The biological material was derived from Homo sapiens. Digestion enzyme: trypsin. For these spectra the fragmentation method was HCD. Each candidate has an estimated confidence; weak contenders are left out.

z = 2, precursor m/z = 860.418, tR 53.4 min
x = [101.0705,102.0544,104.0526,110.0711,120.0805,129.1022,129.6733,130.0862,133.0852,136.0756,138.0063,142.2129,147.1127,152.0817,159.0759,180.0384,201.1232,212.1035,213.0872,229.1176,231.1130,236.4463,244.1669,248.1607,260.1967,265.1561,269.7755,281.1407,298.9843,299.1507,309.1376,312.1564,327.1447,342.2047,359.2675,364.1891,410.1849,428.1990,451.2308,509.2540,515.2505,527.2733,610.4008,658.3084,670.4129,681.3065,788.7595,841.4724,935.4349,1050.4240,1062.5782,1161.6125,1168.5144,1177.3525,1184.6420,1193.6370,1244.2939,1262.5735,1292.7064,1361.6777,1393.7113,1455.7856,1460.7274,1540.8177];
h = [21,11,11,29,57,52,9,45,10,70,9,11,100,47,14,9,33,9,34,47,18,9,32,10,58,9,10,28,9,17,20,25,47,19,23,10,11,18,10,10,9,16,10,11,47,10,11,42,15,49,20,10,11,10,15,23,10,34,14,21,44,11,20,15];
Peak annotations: 104.05 -> Imm-M, 110.07 -> Imm-H, 120.08 -> Imm-F, 129.10 -> y1-H2O, 130.09 -> y1-NH3, 136.08 -> Imm-Y, 147.11 -> y1, 152.08 -> a1, 201.12 -> internal TV, 213.09 -> internal DP, 260.20 -> y2, 299.15 -> a2, 309.14 -> b2-H2O, 312.16 -> internal PDV, 327.14 -> b2, 359.27 -> y3, 410.18 -> b3-H2O, 428.20 -> b3, 509.25 -> b4-H2O, 658.31 -> b5, 670.41 -> y6, 681.31 -> b11++, 1050.42 -> b8, 1393.71 -> y12
Ranked matches:
- (ac)-HFTVMNYDPDVVLK 0.99
Formula: C79H118N18O23S
Calculated monoisotopic mass: 1718.8338 Da
Explained intensity: 58%
Neutral mass: 1718.821 Da